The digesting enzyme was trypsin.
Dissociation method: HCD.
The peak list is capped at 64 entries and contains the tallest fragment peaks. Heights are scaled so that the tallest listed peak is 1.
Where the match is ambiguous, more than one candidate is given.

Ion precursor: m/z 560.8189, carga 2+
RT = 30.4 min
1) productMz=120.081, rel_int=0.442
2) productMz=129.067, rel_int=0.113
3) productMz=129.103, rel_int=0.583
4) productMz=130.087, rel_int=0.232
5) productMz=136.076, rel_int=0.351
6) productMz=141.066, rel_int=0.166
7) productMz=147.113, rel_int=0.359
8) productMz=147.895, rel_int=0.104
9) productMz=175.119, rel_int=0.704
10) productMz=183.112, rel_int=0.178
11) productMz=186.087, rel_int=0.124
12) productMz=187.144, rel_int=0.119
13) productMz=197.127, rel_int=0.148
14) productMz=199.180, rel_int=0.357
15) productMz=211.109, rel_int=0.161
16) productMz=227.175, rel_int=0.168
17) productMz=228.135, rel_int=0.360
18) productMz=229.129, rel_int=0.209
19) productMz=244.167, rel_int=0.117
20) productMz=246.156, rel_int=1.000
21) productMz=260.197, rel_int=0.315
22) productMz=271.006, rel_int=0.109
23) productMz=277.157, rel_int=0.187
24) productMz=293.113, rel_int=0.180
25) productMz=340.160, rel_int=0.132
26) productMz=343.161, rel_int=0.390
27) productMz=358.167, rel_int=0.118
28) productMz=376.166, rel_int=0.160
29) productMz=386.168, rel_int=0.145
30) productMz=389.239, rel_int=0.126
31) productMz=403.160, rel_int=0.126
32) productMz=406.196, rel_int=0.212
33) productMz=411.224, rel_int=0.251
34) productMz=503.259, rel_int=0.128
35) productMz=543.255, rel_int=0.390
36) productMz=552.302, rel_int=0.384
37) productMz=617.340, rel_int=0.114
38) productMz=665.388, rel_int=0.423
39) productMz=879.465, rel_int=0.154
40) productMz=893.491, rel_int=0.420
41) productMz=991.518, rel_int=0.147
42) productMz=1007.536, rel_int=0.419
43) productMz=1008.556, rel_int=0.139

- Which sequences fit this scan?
  INDIIYEIK (very strong, 99%)

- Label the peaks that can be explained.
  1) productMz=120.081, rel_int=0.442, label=?
2) productMz=129.067, rel_int=0.113, label=?
3) productMz=129.103, rel_int=0.583, label=y1-H2O
4) productMz=130.087, rel_int=0.232, label=y1-NH3
5) productMz=136.076, rel_int=0.351, label=imm(Y)
6) productMz=141.066, rel_int=0.166, label=?
7) productMz=147.113, rel_int=0.359, label=y1
8) productMz=147.895, rel_int=0.104, label=?
9) productMz=175.119, rel_int=0.704, label=?
10) productMz=183.112, rel_int=0.178, label=?
11) productMz=186.087, rel_int=0.124, label=?
12) productMz=187.144, rel_int=0.119, label=?
13) productMz=197.127, rel_int=0.148, label=?
14) productMz=199.180, rel_int=0.357, label=?
15) productMz=211.109, rel_int=0.161, label=b2-NH3
16) productMz=227.175, rel_int=0.168, label=?
17) productMz=228.135, rel_int=0.360, label=b2
18) productMz=229.129, rel_int=0.209, label=?
19) productMz=244.167, rel_int=0.117, label=?
20) productMz=246.156, rel_int=1.000, label=?
21) productMz=260.197, rel_int=0.315, label=y2
22) productMz=271.006, rel_int=0.109, label=?
23) productMz=277.157, rel_int=0.187, label=?
24) productMz=293.113, rel_int=0.180, label=?
25) productMz=340.160, rel_int=0.132, label=?
26) productMz=343.161, rel_int=0.390, label=b3
27) productMz=358.167, rel_int=0.118, label=?
28) productMz=376.166, rel_int=0.160, label=?
29) productMz=386.168, rel_int=0.145, label=?
30) productMz=389.239, rel_int=0.126, label=y3
31) productMz=403.160, rel_int=0.126, label=?
32) productMz=406.196, rel_int=0.212, label=IYE internal
33) productMz=411.224, rel_int=0.251, label=?
34) productMz=503.259, rel_int=0.128, label=?
35) productMz=543.255, rel_int=0.390, label=?
36) productMz=552.302, rel_int=0.384, label=y4
37) productMz=617.340, rel_int=0.114, label=?
38) productMz=665.388, rel_int=0.423, label=y5
39) productMz=879.465, rel_int=0.154, label=?
40) productMz=893.491, rel_int=0.420, label=y7
41) productMz=991.518, rel_int=0.147, label=?
42) productMz=1007.536, rel_int=0.419, label=y8
43) productMz=1008.556, rel_int=0.139, label=?

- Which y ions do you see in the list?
  y1, y2, y3, y4, y5, y7 and y8.

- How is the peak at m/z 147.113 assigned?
  The identity of the m/z 147.113 peak is y1: the last residue (K), charge 1+.